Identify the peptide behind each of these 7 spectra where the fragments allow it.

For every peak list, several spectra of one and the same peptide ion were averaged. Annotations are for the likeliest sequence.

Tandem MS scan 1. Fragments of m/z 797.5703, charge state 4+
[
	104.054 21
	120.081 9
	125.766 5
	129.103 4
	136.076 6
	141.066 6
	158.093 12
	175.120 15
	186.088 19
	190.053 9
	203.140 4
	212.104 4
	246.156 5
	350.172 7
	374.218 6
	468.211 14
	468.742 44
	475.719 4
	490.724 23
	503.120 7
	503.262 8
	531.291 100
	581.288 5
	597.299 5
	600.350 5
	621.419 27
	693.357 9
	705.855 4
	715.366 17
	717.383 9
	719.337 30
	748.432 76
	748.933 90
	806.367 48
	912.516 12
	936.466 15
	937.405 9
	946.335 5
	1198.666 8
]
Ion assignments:
175.120	y1
246.156	y2
374.218	y3
503.262	y4
719.337	y6
806.367	y7
937.405	y8
186.088	b2
946.335	b10-NH3
158.093	a2
104.054	imm M
Peptide: NASNDGSEGMLGAGTGMDAN[Deamidated]GGNGNMSSEEQAR
Certainty: very weak
Other possibilities: NASNDGSEGMLGAGTGMDANGGN[Deamidated]GNMSSEEQAR (very weak); NASN[Deamidated]DGSEGMLGAGTGMDANGGNGNMSSEEQAR (very weak); NASNDGSEGMLGAGTGMDANGGNGN[Deamidated]MSSEEQAR (very weak)
Positional isomers that this scan does not fully resolve.

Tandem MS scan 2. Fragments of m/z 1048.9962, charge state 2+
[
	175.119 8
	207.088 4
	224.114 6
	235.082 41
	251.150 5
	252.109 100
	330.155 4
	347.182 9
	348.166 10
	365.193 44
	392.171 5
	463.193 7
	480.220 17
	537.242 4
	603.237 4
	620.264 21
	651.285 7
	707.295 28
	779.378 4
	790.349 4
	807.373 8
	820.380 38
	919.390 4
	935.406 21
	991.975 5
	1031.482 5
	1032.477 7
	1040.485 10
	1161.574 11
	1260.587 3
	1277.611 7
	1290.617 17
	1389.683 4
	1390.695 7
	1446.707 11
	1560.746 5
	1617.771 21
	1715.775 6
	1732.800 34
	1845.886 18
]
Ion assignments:
175.119	y1
392.171	y3
620.264	y5
707.295	y6
820.380	y7
935.406	y8
1161.574	y10
1290.617	y11
1389.683	y12
1446.707	y13
1560.746	y14
1617.771	y15
1732.800	y16
1845.886	y17
991.975	y18++
252.109	b2
365.193	b3
480.220	b4
537.242	b5
651.285	b6
807.373	b8
1277.611	b12
1390.695	b13
603.237	y5-NH3
1715.775	y16-NH3
235.082	b2-NH3
347.182	b3-H2O
348.166	b3-NH3
463.193	b4-NH3
790.349	b8-NH3
919.390	b9-NH3
1031.482	b10-H2O
1032.477	b10-NH3
1260.587	b12-NH3
779.378	b15-NH3++
224.114	a2
1040.485	precursor-NH3++
251.150	int(HL)
Peptide: NHLN[Deamidated]GNGVEIIDISPMGC[Carbamidomethyl]R
Certainty: very strong
Other possibilities: n/a

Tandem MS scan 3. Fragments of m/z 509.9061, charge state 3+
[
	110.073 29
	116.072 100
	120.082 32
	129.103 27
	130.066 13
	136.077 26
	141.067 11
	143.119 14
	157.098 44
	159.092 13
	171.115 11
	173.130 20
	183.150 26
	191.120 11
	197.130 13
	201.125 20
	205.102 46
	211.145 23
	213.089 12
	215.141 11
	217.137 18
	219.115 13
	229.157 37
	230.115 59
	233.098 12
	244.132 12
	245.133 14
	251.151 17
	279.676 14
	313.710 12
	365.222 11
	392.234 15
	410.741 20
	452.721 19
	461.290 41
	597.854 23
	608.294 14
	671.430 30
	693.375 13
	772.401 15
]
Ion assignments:
608.294	y5
129.103	y1-H2O
201.125	y2-NH3
Peptide: MQEALM[Oxidation]SLMQMAK
Certainty: weak
Other possibilities: M[Oxidation]QEALMSLMQMAK (very weak)
Positional isomers that this scan does not fully resolve.

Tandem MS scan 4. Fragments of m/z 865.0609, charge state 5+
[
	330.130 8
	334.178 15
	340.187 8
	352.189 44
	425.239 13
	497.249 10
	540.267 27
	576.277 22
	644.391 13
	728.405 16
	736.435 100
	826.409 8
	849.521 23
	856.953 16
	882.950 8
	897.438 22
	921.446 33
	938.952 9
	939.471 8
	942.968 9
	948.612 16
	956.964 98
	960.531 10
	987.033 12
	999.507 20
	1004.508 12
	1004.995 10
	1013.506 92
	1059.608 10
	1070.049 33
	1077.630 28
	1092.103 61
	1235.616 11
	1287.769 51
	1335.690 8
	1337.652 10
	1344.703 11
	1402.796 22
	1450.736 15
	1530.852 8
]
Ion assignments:
736.435	y6
849.521	y7
1077.630	y9
1287.769	y11
644.391	y11++
1402.796	y12
1530.852	y13
987.033	y17++
1092.103	y19++
728.405	y19+++
576.277	b5
921.446	b18++
956.964	b19++
1013.506	b20++
1070.049	b21++
826.409	b16-H2O++
1004.995	b20-NH3++
330.130	int(DVD)
340.187	int(PIE)
425.239	int(PIDV)
540.267	int(PIDVD)
Peptide: NFGKEPALFAGLDHATGDAIIPIDVDLQDPIEVIPHLIEK
Certainty: strong
Other possibilities: n/a

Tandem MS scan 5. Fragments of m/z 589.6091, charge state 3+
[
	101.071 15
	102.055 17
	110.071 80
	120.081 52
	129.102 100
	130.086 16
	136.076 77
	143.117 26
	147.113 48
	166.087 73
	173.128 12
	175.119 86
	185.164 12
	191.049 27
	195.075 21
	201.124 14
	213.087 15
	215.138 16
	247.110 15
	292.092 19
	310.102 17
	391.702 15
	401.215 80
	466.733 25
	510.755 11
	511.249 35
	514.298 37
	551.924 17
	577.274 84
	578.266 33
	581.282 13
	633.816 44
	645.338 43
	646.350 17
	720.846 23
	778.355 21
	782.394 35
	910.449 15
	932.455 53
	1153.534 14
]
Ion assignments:
175.119	y1
401.215	y3
514.298	y4
645.338	y5
782.394	y6
391.702	y6++
910.449	y7
1153.534	y9
577.274	y9++
633.816	y10++
720.846	y12++
778.355	y13++
510.755	y8-H2O++
511.249	y8-NH3++
195.075	b2-NH3
310.102	b3-NH3
173.128	int(SL-CO)
201.124	int(SL)
213.087	int(PD)
101.071	imm Q
102.055	imm E
110.071	imm H
646.350	y5 isotope
Peptide: NPDSSLN[Deamidated]QQHMLPER
Certainty: very strong
Other possibilities: n/a

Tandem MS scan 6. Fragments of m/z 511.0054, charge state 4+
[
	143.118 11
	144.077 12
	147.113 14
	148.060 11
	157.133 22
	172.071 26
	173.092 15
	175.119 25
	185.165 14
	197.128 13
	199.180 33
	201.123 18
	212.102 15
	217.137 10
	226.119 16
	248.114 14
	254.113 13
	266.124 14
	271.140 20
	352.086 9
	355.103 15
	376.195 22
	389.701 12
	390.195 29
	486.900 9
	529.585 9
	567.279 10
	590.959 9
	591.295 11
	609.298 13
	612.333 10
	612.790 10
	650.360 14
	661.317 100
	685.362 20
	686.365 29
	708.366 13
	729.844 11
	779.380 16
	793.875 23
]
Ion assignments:
175.119	y1
389.701	y6++
612.790	y10++
661.317	y11++
729.844	y12++
486.900	y12+++
793.875	y14++
529.585	y14+++
567.279	y15+++
590.959	y16+++
172.071	b2
271.140	b3
254.113	b3-NH3
144.077	a2
266.124	int(GAH)
591.295	y16+++ isotope
Peptide: NGVAIGAHPSFPDRENFGR
Certainty: very strong
Other possibilities: n/a

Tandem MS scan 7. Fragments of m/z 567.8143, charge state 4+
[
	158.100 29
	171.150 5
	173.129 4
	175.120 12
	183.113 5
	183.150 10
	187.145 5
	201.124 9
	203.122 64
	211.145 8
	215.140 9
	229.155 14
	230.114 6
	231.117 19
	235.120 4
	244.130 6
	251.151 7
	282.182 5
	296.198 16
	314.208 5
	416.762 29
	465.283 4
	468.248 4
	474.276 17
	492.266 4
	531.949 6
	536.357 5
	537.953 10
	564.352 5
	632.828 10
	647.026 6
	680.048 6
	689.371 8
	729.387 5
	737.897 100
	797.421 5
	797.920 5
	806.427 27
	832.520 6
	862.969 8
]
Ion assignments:
175.120	y1
832.520	y7
416.762	y7++
474.276	y8++
632.828	y11++
689.371	y12++
737.897	y13++
492.266	y13+++
806.427	y14++
537.953	y14+++
862.969	y15++
647.026	y17+++
680.048	y18+++
231.117	b2
729.387	y13-NH3++
797.421	y14-H2O++
797.920	y14-NH3++
203.122	a2
173.129	int(VT-CO)
183.113	int(VT-H2O)
183.150	int(PI-CO)
187.145	int(TL-CO)
201.124	int(VT)
211.145	int(PI)
215.140	int(TL)
235.120	int(HP)
251.151	int(IH)
282.182	int(PIA)
296.198	int(VTL-H2O)
314.208	int(VTL)
465.283	int(TLIH)
Peptide: MVVTLIHPIAMDDGLRFAIR
Certainty: very strong
Other possibilities: n/a

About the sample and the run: Taxon: Escherichia coli. Fragmentation technique: HCD.